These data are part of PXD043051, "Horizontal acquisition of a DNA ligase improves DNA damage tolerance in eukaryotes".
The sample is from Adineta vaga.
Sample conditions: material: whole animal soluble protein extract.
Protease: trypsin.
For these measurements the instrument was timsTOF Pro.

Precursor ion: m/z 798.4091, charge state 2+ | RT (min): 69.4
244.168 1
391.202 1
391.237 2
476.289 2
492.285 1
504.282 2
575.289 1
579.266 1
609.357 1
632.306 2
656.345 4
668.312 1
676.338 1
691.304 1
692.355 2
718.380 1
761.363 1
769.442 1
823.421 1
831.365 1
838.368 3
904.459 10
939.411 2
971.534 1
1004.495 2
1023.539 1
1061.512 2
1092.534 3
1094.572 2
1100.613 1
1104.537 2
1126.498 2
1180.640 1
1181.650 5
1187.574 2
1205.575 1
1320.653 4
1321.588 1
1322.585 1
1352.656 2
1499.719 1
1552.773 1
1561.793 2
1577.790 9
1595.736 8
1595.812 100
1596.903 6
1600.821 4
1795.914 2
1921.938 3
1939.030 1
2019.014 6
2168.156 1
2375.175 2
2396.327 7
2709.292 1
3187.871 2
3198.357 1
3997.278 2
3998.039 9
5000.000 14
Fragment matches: parent = 1595.812; y7 = 904.459; y11 = 1320.653; y9 = 1092.534; b4 = 504.282; b6 = 692.355; a4 = 476.289; b9 = 1104.537; b10-H2O = 1187.574; b11 = 1352.656; y3 = 391.237; y4 = 492.285; b10 = 1205.575; b11-NH3++ = 668.312; b3 = 391.202; y2 = 244.168
Suggested sequence: KFDLSTPWETFPK (strong, 90%)
Modifications: none
Mass error: +0.3 ppm
Intensity explained: 52%
Neutral mass: 1594.804 Da
Stretches of unproven order: K1-F2, S5-T6, P7-E9, P12-K13